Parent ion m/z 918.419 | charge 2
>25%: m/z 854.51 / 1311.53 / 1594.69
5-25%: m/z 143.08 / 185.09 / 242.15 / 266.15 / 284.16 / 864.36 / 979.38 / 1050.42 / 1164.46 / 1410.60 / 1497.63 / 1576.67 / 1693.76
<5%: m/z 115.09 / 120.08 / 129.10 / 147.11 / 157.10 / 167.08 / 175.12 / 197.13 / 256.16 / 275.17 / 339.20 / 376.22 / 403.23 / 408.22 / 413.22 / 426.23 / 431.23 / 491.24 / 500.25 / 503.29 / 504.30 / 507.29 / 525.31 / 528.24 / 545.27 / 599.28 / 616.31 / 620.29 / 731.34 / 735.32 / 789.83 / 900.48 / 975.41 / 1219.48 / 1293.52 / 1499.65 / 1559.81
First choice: AAVPSVFNADEDEDTQK
Chance of being right: 0.99
PTMs: none
Elemental formula: C77H118N20O32
Matched intensity: 81%
Bond coverage: 15 of 16
Order taken from the database: none
Explained peaks:
a2	115.09
Imm-F	120.08
y1-H2O	129.10
b2	143.08
y1	147.11
internal PS-CO	157.10
internal PS-H2O	167.08
internal PS	185.09
internal VP	197.13
b3	242.15
internal VPS-H2O	266.15
y2	275.17
internal VPS	284.16
b4	339.20
y3	376.22
b5-H2O	408.22
b5	426.23
internal PSVF	431.23
y4	491.24
b6-H2O	507.29
b6	525.31
internal PSVFN	545.27
internal PSVFNA	616.31
y5	620.29
y6	735.32
y7	864.36
y8	979.38
y9	1050.42
y10	1164.46
y11-H2O	1293.52
y11	1311.53
y12	1410.60
y13	1497.63
y14-H2O	1576.67
y14	1594.69
y15	1693.76

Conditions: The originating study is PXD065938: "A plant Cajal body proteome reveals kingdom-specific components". The sample is from Nicotiana benthamiana. Sample details: material: leaf nuclear fractions and isolated Cajal bodies; extract: fluorescence-activated sorted nuclei and particles, crosslink reversed; method: label-free, Orbitrap Exploris 480, top20 HCD; pooled peak list. Proteolysis was carried out with trypsin. Multiply charged fragments may be listed at their singly charged m/z, since the data were charge-deconvoluted.